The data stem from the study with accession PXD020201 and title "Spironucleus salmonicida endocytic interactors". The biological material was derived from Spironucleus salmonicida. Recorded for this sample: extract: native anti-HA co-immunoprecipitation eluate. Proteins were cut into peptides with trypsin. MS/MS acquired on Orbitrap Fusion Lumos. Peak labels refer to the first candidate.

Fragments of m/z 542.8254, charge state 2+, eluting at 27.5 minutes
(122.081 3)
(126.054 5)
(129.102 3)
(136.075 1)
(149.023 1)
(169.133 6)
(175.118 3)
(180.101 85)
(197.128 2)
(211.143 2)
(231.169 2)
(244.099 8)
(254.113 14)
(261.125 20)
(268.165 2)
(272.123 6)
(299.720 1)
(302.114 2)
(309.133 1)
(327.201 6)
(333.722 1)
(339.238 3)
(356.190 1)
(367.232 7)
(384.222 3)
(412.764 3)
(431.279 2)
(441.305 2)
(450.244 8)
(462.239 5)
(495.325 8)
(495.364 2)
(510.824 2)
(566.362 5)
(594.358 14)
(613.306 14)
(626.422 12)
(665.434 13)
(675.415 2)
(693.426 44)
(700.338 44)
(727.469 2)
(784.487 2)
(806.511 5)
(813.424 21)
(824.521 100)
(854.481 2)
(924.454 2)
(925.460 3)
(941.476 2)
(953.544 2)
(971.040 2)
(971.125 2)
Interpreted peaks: 231.169 is y2, 441.305 is y4, 626.422 is y6, 727.469 is y7, 824.521 is y8, 412.764 is y8^2+, 261.125 is b2, 854.481 is b8, 953.544 is b9, 806.511 is y8-H2O, 197.128 is b2-CH4SO, 510.824 is precursor-CH4SO^2+, 268.165 is int. GPL, 327.201 is int. PTK, 367.232 is int. GPLV, 384.222 is int. PTKG, 594.358 is int. PTKGPL
Ranking:
1) LM[Oxidation]PTKGPLVI (0.99)
PTMs: oxidation on M2
Error: +0.0 ppm
Bond coverage: 6 of 9
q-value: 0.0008
Precursor neutral mass: 1083.636 Da